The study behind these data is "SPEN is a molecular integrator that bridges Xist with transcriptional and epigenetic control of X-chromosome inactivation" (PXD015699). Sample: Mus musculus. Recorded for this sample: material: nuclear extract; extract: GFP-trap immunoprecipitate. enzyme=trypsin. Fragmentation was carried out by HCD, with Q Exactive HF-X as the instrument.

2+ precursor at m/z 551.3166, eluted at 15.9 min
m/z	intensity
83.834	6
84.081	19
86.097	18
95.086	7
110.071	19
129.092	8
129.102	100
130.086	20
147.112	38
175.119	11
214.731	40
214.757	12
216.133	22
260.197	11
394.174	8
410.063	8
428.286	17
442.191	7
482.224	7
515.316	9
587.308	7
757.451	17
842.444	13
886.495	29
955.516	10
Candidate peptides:
- SKENKSPAIK, probability 99%
Modifications: none; Formula: C47H84N14O16; Theoretical neutral mass: 1100.6190 Da; Error: -0.3 ppm; Intensity explained: 73%; Backbone bonds with an ion: 6 of 9; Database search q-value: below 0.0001
Peak assignments: y1 147.11; y2 260.20; y4 428.29; y5 515.32; y7 757.45; y8 886.50; b2 216.13; b5 587.31; b8 842.44; b9 955.52; y1-H2O 129.10; y1-NH3 130.09; b4-NH3 442.19; imm. K-NH3 84.08; imm. L/I 86.10